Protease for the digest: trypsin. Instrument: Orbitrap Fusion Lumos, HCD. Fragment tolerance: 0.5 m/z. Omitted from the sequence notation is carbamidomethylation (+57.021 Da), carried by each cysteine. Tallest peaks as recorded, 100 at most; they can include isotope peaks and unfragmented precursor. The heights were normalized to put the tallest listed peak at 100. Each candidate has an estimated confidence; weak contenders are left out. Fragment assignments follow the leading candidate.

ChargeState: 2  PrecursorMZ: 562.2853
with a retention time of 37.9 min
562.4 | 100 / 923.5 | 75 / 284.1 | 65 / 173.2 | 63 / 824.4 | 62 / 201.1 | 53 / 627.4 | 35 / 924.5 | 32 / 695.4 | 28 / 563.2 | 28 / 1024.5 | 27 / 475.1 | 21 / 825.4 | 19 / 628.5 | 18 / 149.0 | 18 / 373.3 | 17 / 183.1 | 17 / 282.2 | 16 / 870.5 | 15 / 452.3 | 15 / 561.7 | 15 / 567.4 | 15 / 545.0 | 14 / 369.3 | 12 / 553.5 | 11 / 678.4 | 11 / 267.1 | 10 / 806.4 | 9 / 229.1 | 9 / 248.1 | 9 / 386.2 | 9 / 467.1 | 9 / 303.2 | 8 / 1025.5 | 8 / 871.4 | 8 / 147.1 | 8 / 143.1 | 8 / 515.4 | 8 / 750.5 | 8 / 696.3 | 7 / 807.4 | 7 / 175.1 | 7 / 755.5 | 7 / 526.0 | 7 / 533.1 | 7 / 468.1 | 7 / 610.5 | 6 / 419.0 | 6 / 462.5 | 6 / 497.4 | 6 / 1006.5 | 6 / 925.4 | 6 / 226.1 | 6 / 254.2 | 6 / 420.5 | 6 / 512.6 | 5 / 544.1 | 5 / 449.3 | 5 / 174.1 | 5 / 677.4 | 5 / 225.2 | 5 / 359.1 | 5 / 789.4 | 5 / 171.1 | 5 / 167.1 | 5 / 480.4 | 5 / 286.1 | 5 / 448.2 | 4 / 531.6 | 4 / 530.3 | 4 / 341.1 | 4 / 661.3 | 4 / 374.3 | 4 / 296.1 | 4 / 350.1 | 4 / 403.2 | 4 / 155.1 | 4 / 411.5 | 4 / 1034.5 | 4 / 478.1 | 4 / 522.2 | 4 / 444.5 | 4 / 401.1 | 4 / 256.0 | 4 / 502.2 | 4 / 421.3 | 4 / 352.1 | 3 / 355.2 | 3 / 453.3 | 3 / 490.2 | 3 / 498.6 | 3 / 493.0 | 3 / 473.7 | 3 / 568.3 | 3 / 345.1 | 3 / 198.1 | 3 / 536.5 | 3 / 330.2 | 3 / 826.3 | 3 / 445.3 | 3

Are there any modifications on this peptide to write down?
No, there is none to report.

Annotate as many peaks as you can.
y1 +K	147.1
y2 +T	248.1
y4 +GF	452.3
y5 +D	567.4
y5 2+	284.1
y6 +Q	695.4
y7 +E	824.4
y8 +V	923.5
y8 2+	462.5
y9 +T	1024.5
b2 +VT	201.1
y6-H2O	677.4
y6-NH3	678.4
y7-H2O	806.4
y9-H2O	1006.5
b2-H2O	183.1
b3-H2O	282.2
a2	173.2
prec-H2O 2+	553.5
y4 isotope	453.3
y5 isotope	568.3
y6 isotope	696.3
y7 isotope	825.4
y8 isotope	924.5
y9 isotope	1025.5

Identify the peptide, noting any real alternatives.
1) VTVEQDGFTK: firm, 99%

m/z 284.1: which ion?
At m/z 284.1 the ion is y5 2+, which denotes the last 5 residues (DGFTK), charge 2+.

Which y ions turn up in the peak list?
y1, y2, y4, y5, y6, y7, y8 and y9.

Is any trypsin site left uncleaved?
There are none.